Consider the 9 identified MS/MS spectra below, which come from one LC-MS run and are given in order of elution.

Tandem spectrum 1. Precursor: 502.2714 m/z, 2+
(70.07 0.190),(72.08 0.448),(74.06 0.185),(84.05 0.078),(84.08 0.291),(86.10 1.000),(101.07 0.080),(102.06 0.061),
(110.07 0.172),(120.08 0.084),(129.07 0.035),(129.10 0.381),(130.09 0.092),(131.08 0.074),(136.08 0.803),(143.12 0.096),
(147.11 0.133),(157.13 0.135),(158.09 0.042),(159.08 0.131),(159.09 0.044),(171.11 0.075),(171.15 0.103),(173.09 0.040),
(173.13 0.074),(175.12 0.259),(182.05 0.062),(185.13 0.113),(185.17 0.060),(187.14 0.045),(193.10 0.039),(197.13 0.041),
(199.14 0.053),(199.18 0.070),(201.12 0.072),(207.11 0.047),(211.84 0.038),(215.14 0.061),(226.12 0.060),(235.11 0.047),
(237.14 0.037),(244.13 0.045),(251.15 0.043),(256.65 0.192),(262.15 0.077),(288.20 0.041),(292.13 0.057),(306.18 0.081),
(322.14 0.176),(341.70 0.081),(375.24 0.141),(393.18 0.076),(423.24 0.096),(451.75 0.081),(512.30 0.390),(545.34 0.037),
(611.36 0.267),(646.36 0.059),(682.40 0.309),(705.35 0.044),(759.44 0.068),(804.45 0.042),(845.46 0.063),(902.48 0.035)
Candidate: TGYAVHISR (99%)
PTMs: none | Share of listed intensity explained: 68% | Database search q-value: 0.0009 | Neutral mass: 1002.528 Da
Explained peaks:
y1 +R	175.12
y2 +S	262.15
y3 +I	375.24
y4 +H	512.30
y4(2+)	256.65
y5 +V	611.36
y5(2+)	306.18
y6 +A	682.40
y6(2+)	341.70
y7 +Y	845.46
y7(2+)	423.24
y8 +G	902.48
y8(2+)	451.75
b2 +TG	159.08
b3 +Y	322.14
b4 +A	393.18
y1-17	158.09
a1	74.06
a2	131.08
internal AV-28	143.12
internal AV	171.11
internal IS-28	173.13
internal IS	201.12
internal YA-28	207.11
internal YA	235.11
internal VH	237.14
internal HI	251.15
internal GYA	292.13
Imm-V	72.08
Imm-L/I	86.10
Imm-H	110.07
Imm-Y	136.08

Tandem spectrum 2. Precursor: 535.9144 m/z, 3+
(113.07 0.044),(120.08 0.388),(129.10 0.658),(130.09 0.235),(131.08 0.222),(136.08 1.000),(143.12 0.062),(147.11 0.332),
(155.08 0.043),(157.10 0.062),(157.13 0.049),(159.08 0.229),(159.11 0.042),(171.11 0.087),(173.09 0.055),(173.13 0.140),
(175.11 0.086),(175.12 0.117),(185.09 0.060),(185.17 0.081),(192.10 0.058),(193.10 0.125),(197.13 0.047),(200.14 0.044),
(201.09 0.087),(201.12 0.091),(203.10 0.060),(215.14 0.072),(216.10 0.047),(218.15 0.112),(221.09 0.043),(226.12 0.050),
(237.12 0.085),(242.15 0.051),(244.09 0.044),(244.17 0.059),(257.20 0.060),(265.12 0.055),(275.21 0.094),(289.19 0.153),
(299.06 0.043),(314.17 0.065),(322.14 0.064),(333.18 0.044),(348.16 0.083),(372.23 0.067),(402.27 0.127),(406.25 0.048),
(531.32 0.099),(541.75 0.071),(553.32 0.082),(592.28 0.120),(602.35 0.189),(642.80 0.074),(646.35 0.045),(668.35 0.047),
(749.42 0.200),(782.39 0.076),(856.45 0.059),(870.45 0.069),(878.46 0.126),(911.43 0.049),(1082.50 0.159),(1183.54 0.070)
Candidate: TGYTTGNENDFMKK (99%)
PTMs: none | Share of listed intensity explained: 62% | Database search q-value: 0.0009 | Neutral mass: 1604.721 Da
Explained peaks:
y1 +K	147.11
y2 +K	275.21
y3 +M	406.25
y4 +F	553.32
y5 +D	668.35
y6 +N	782.39
y7 +E	911.43
y9 +GN	1082.50
y9(2+)	541.75
y10 +T	1183.54
y10(2+)	592.28
y11(2+) +T	642.80
b2 +TG	159.08
b3 +Y	322.14
y1-18	129.10
y1-17	130.09
y2-18	257.20
a2	131.08
internal TT-28	175.11
internal TT-18	185.09
internal GY-28	193.10
internal TT	203.10
internal NE-28	216.10
internal GY	221.09
internal YT-28	237.12
internal NE	244.09
internal YT	265.12
Imm-F	120.08
Imm-Y	136.08

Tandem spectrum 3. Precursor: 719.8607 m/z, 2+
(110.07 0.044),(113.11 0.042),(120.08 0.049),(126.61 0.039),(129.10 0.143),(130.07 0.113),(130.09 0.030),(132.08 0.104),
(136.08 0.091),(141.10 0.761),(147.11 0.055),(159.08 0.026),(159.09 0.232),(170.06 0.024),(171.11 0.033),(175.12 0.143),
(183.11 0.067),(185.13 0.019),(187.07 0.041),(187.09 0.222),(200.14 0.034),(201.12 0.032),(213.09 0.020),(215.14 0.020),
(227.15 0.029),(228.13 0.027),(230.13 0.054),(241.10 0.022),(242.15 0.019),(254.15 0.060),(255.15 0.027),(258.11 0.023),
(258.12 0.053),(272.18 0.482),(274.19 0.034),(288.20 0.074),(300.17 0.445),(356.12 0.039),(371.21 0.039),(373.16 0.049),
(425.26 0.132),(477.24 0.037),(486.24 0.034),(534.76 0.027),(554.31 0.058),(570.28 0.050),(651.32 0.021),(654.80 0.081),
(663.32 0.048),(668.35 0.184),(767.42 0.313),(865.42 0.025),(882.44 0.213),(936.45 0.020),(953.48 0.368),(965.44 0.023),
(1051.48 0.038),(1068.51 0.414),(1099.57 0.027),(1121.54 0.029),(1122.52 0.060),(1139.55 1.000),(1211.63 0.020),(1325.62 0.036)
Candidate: IWADADVNEHLR (99%)
PTMs: none | Share of listed intensity explained: 68% | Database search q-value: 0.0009 | Neutral mass: 1437.707 Da
Explained peaks:
y1 +R	175.12
y2 +L	288.20
y3 +H	425.26
y4 +E	554.31
y5 +N	668.35
y6 +V	767.42
y7 +D	882.44
y8 +A	953.48
y8(2+)	477.24
y9 +D	1068.51
y9(2+)	534.76
y10 +A	1139.55
y10(2+)	570.28
y11 +W	1325.62
y11(2+)	663.32
b2 +IW	300.17
b3 +A	371.21
b4 +D	486.24
y5-17	651.32
y7-17	865.42
y8-17	936.45
y9-17	1051.48
y10-18	1121.54
y10-17	1122.52
y11-17(2+)	654.80
a2	272.18
internal AD-28	159.08
internal AD	187.07
internal WA-28	230.13
internal ADA	258.11
internal WA	258.12
Imm-H	110.07
Imm-W	159.09

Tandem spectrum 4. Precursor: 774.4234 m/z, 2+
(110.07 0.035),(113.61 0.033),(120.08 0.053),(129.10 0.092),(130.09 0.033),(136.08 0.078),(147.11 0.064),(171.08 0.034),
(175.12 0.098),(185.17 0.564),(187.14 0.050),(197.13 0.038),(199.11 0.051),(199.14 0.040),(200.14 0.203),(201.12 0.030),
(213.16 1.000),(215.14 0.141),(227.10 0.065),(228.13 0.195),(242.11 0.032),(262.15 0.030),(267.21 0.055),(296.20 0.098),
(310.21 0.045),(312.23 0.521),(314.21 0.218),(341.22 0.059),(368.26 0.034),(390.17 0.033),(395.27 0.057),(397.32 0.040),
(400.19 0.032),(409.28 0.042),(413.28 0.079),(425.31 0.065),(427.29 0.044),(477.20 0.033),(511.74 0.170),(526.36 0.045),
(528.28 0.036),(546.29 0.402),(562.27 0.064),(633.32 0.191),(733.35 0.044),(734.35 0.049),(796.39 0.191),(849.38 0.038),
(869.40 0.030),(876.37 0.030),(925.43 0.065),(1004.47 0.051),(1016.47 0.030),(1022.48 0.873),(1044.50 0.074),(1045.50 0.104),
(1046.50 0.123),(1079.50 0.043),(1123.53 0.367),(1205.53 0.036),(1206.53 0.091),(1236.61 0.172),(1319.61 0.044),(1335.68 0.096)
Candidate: LVVITPEYSPSSQK (99%)
PTMs: none | Share of listed intensity explained: 77% | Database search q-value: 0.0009 | Neutral mass: 1546.832 Da
Explained peaks:
y1 +K	147.11
y5	546.29
y6 +S	633.32
y7 +Y	796.39
y8 +E	925.43
y9 +P	1022.48
y9(2+)	511.74
y10 +T	1123.53
y10(2+)	562.27
y11 +I	1236.61
y12 +V	1335.68
b2 +LV	213.16
b3 +V	312.23
b4 +I	425.31
b5 +T	526.36
y1-18	129.10
y1-17	130.09
y5-18	528.28
y9-18	1004.47
a2	185.17
a4	397.32
internal IT-28	187.14
internal IT-18	197.13
internal TP	199.11
internal VV	199.14
internal IT	215.14
internal PE	227.10
internal VIT-18	296.20
internal VIT	314.21
internal PEY	390.17
internal PSSQ	400.19
internal VVIT	413.28
internal PEYS	477.20
Imm-Y	136.08

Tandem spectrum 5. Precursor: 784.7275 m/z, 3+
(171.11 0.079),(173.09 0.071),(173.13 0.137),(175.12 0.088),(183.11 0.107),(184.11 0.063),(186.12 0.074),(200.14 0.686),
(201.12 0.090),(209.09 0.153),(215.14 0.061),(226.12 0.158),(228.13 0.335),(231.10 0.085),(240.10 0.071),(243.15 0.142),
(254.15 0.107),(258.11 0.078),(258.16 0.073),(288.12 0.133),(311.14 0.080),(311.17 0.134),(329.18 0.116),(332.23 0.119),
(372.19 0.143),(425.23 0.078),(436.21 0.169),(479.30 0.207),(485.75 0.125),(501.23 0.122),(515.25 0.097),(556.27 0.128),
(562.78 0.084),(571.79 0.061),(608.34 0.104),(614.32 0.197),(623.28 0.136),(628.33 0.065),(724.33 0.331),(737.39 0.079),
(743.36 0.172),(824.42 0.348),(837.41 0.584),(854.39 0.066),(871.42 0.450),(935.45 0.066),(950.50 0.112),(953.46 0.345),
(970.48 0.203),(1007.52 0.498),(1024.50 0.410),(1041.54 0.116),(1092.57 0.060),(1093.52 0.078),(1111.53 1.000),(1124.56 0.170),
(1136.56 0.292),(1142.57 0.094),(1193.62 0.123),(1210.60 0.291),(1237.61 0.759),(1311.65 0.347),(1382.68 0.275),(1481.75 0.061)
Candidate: NKEEIEQVATVSAESEEFGKK (99%)
PTMs: none | Share of listed intensity explained: 66% | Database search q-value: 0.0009 | Neutral mass: 2351.161 Da
Explained peaks:
y3 +GKK	332.23
y4 +F	479.30
y5 +E	608.34
y6 +E	737.39
y7 +S	824.42
y8 +E	953.46
y9 +A	1024.50
y10 +S	1111.53
y10(2+)	556.27
y11 +V	1210.60
y12 +T	1311.65
y13 +A	1382.68
y14 +V	1481.75
b2 +NK	243.15
b3 +E	372.19
b4 +E	501.23
b5 +I	614.32
b6 +E	743.36
b7 +Q	871.42
b7(2+)	436.21
b8 +V	970.48
b8(2+)	485.75
b10 +AT	1142.57
b10(2+)	571.79
y8-18	935.45
y10-18	1093.52
b2-17	226.12
b7-17	854.39
b10-18	1124.56
b10-18(2+)	562.78
internal VA	171.11
internal AT	173.09
internal TV-28	173.13
internal TV-18	183.11
internal GK	186.12
internal QV-28	200.14
internal TV	201.12
internal QV	228.13
internal EQ-18	240.10
internal EQ	258.11
internal SAE	288.12

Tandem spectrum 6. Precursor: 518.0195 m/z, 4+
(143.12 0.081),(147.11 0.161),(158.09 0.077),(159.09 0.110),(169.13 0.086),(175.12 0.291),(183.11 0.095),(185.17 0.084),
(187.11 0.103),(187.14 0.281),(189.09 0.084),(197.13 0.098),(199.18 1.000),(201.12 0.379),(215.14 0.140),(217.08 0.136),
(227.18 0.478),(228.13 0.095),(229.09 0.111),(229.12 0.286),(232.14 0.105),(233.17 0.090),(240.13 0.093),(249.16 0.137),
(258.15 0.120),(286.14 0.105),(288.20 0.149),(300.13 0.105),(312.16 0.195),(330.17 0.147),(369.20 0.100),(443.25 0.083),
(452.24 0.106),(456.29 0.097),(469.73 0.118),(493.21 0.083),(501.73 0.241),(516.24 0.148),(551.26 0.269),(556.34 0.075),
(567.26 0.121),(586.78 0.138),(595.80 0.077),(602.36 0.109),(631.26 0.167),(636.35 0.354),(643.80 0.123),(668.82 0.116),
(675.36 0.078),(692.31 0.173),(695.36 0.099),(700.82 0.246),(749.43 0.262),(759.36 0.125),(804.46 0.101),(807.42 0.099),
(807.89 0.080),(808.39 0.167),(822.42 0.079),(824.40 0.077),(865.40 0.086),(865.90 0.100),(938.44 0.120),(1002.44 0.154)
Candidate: LLIDTINNTVNDKDMHGR (99%)
PTMs: none | Share of listed intensity explained: 35% | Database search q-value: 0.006 | Neutral mass: 2068.049 Da
Explained peaks:
y1 +R	175.12
y2 +G	232.14
y3 +H	369.20
y10(2+)	586.78
y11(2+) +N	643.80
y12(2+) +N	700.82
y14(2+) +TI	807.89
y15(2+) +D	865.40
b2 +LL	227.18
b5 +IDT	556.34
y1-17	158.09
y12-17(2+)	692.31
a2	199.18
internal IDT-18	312.16
internal IDT	330.17
internal LIDT	443.25
y15(2+)+i	865.90

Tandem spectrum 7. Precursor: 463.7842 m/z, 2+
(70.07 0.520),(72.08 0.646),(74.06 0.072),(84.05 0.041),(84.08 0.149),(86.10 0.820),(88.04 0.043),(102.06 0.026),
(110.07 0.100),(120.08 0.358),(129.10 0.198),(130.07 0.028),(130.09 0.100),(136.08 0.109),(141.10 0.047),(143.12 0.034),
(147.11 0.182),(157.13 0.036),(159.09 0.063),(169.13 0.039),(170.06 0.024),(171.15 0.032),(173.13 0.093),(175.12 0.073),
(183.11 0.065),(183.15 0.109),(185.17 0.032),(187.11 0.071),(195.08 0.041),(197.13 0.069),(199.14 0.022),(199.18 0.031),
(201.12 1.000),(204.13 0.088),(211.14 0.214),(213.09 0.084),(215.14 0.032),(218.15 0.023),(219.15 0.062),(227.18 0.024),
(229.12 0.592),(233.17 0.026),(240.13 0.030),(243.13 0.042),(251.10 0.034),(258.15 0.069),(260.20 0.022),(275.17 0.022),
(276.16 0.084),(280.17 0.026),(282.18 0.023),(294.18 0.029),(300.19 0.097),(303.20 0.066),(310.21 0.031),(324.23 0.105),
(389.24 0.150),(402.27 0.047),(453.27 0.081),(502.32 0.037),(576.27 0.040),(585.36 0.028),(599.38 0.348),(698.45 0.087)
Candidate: DLVPLLEK (90%)
PTMs: none | Share of listed intensity explained: 75% | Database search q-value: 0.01 | Neutral mass: 925.554 Da
Explained peaks:
y1 +K	147.11
y2 +E	276.16
y3 +L	389.24
y4 +L	502.32
y5 +P	599.38
y5(2+)	300.19
y6 +V	698.45
b2 +DL	229.12
y1-18	129.10
y1-17	130.09
y2-18	258.15
a1	88.04
a2	201.12
internal VP-28	169.13
internal PL-28	183.15
internal VP	197.13
internal LL-28	199.18
internal PL	211.14
internal LE-28	215.14
internal LL	227.18
internal LE	243.13
internal LVP	310.21
internal PLL	324.23
internal PLLE	453.27
Imm-P	70.07
Imm-V	72.08
Imm-E-18	84.05
Imm-K-17	84.08
Imm-L/I	86.10
Imm-E	102.06

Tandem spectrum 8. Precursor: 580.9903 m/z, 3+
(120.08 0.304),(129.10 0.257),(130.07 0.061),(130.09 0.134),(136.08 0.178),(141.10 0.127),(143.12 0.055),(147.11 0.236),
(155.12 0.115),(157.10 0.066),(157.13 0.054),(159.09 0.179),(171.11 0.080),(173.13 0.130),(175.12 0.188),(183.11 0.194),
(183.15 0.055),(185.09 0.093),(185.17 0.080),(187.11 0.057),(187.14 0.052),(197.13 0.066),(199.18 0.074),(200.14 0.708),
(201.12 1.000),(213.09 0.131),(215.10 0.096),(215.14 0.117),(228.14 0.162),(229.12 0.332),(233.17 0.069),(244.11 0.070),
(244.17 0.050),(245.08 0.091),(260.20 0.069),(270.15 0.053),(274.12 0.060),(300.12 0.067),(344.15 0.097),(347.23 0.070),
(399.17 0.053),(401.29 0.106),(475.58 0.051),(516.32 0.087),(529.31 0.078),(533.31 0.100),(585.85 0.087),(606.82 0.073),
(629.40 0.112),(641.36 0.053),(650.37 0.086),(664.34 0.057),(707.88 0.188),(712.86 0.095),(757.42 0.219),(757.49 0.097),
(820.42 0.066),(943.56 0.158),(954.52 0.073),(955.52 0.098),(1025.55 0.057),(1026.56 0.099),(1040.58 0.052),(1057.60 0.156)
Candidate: NIVDELNGEKIDIIR (99%)
PTMs: none | Share of listed intensity explained: 31% | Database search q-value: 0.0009 | Neutral mass: 1739.949 Da
Explained peaks:
y1 +R	175.12
y3 +II	401.29
y4 +D	516.32
y5 +I	629.40
y6 +K	757.49
y8 +GE	943.56
y9 +N	1057.60
y9(2+)	529.31
y10(2+) +L	585.85
y11(2+) +E	650.37
y12(2+) +D	707.88
y13(2+) +V	757.42
b2 +NI	228.14
y9-17	1040.58
y11-18(2+)	641.36
a2	200.14
internal VDE	344.15

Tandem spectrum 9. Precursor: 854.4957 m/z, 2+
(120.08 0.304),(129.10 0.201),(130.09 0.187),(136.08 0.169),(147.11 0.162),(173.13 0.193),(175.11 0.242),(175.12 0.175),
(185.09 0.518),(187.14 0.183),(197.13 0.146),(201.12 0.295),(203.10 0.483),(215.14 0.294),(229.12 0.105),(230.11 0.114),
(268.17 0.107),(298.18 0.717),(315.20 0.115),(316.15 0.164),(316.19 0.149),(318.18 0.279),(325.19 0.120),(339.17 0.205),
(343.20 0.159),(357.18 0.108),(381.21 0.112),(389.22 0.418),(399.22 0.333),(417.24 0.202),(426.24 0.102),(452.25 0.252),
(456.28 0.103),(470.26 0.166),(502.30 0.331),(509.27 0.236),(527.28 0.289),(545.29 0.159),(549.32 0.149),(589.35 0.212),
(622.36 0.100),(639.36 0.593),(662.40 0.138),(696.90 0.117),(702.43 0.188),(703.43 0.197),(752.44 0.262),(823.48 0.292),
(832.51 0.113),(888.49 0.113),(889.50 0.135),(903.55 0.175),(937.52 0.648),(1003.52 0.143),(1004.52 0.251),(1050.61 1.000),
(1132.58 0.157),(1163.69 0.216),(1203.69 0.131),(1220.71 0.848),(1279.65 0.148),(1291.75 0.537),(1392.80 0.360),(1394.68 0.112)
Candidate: TTLTAGILNALHLAGNK (99%)
PTMs: none | Share of listed intensity explained: 67% | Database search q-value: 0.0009 | Neutral mass: 1706.977 Da
Explained peaks:
y1 +K	147.11
y3 +GN	318.18
y4 +A	389.22
y5 +L	502.30
y6 +H	639.36
y7 +L	752.44
y8 +A	823.48
y9 +N	937.52
y10 +L	1050.61
y11 +I	1163.69
y12 +G	1220.71
y13 +A	1291.75
y14 +T	1392.80
y14(2+)	696.90
b2 +TT	203.10
b3 +L	316.19
b4 +T	417.24
b6 +AG	545.29
y1-18	129.10
y1-17	130.09
y12-17	1203.69
b2-18	185.09
b3-18	298.18
b4-18	399.22
b5-18	470.26
b6-18	527.28
a2	175.11
internal TL-28	187.14
internal TL-18	197.13
internal TL	215.14
internal TAG	230.11
internal LTAG	343.20

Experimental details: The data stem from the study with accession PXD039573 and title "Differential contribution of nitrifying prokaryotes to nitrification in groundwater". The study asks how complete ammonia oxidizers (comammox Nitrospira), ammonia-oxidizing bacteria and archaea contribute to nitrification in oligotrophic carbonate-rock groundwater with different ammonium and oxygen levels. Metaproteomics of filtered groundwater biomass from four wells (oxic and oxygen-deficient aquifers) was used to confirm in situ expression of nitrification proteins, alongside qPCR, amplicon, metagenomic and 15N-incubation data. Conditions of this sample: material: groundwater filter biomass (0.2 µm); setting: karstic carbonate rock aquifer groundwater; extract: phenol-chloroform protein extract, in-gel tryptic digest. Digest: trypsin. The fragmentation method was HCD, and the measurements were made on Q Exactive HF.